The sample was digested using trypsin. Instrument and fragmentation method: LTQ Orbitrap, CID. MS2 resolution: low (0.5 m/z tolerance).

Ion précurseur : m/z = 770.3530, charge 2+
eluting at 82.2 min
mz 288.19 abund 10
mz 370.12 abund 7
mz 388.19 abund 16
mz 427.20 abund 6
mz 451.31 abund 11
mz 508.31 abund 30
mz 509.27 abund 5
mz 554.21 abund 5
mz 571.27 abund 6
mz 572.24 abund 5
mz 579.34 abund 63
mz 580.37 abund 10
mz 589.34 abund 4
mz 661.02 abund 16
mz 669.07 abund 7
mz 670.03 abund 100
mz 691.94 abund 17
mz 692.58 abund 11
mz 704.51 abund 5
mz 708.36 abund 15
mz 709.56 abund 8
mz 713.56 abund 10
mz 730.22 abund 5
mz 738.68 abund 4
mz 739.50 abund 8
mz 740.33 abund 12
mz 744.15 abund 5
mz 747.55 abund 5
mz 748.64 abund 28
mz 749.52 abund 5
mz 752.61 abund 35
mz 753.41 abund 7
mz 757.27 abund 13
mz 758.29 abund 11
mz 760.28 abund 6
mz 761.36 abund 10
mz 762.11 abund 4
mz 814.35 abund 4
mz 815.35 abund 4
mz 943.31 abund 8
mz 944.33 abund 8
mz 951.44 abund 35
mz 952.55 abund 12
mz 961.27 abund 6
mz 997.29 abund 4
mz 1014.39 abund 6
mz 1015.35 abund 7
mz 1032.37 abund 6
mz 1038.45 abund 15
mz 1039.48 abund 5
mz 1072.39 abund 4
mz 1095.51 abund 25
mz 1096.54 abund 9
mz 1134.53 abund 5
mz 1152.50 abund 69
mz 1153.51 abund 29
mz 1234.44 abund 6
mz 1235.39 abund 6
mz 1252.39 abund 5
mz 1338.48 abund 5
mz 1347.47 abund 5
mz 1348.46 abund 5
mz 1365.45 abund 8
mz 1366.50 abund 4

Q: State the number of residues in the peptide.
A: 14 amino acid residues.

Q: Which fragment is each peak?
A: 670.03 y12++, 1152.50 y11+, 579.34 y5+, 951.44 y8+, 508.31 y4+, 1153.51 y11+ M+1, 1095.51 y10+, 661.02 y12-H2O++, 388.19 b3+, 1038.45 y9+, 708.36 y6+, 757.27 b7-H2O+, 952.55 y8+ M+1, 451.31 y3+, 761.36 prec-H2O++, 713.56 y13++, 288.19 y2+, 580.37 y5+ M+1, 1096.54 y10+ M+1, 943.31 b9-H2O+, 1365.45 b13+, 370.12 b3-H2O+, 1015.35 b10-NH3+, 1014.39 b10-H2O+, 1234.44 b12-H2O+, 427.20 b4-H2O+, 1032.37 b10+, 571.27 b6-H2O+, 961.27 b9+, 1347.47 b13-H2O+, 509.27 y4+ M+1, 1338.48 y12+, 1039.48 y9+ M+1, 1134.53 y11-H2O+, 1252.39 b12+, 1366.50 b13+ M+1, 814.35 b8-H2O+, 1072.39 b11-NH3+, 589.34 b6+

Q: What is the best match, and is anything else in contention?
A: NSWGGSWGEAGYIR 99%

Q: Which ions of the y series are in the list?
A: y2, y3, y4, y5, y6, y8, y9, y10, y11, y12 and y13.

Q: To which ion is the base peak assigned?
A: The peak at m/z 670.03 comes from y12++, that is, the last 12 residues (WGGSWGEAGYIR), charge 2+.